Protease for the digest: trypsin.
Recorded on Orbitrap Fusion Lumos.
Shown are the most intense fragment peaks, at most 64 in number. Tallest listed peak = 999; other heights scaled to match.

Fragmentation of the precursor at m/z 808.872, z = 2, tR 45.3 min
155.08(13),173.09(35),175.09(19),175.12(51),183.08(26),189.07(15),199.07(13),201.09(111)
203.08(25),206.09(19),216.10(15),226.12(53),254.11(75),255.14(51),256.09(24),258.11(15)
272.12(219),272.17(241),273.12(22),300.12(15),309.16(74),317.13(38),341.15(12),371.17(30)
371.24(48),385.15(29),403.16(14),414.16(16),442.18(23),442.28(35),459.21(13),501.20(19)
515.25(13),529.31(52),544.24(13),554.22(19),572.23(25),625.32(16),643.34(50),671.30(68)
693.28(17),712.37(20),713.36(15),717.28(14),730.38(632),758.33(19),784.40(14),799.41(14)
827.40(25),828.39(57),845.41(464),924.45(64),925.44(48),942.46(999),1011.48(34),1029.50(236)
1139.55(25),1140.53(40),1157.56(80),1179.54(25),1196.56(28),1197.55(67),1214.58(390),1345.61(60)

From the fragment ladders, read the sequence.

Charge 2+ and m/z 808.872 put the neutral mass of the precursor at 1615.729 Da.

Starting from water plus a proton (19.018), the y series reads from the C-terminus:
y1 175.12: +156.10 = R
y2 272.17: +97.05 = P
y3 371.24: +99.07 = V
y4 442.28: +71.04 = A
y5 529.31: +87.03 = S
y7 730.38: +201.07 = a gap consistent with N + S
y8 845.41: +115.03 = a mass that would fit D
y9 942.46: +97.05 = P
y10 1029.50: +87.04 = S
y11 1157.56: +128.06 = Q
y12 1214.58: +57.02 = G
y13 1345.61: +131.03 = M
Between the last y ion and the whole peptide (MH+): 271.13 = a gap consistent with D + R

b series | from N-terminus | start H+ (1.007):
b2 201.09: +200.08 = a gap consistent with A + E
b3 272.12: +71.03 = A
b4 403.16: +131.04 = M

Result: [200.08 Da]AMGQSP[115.03 Da][201.07 Da]SAVPR, incomplete where a mass is shown.

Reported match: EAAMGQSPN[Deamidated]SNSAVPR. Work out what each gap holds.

The gap of 200.08 is EA, calculated 200.080.
The gap of 115.03 is N[Deamidated], calculated 115.027.
The gap of 201.07 is SN, calculated 201.075.
The peptide's calculated mass is 1615.726 Da.

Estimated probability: 0.99
Ion assignments: y1 (175.12), y2 (272.17), y3 (371.24), y4 (442.28), y5 (529.31), y7 (730.38), y8 (845.41), y9 (942.46), y10 (1029.50), y10^2 (515.25), y11 (1157.56), y12 (1214.58), y13 (1345.61), b2 (201.09), b3 (272.12), b4 (403.16), y2-NH3 (255.14), y7-H2O (712.37), y7-NH3 (713.36), y8-H2O (827.40), y8-NH3 (828.39), y9-H2O (924.45), y9-NH3 (925.44), y10-H2O (1011.48), y11-H2O (1139.55), y11-NH3 (1140.53), y12-H2O (1196.56), y12-NH3 (1197.55), b2-H2O (183.08), b3-H2O (254.11), b4-H2O (385.15), b5-H2O (442.18), a2 (173.09), internal AM-CO (175.09), internal MG (189.07), internal AM (203.08), internal QS (216.10), internal GQS (273.12), internal SPN[Deamidated] (300.12), internal MGQ (317.13), internal PN[Deamidated]SN (414.16), internal PN[Deamidated]SNSA (572.23)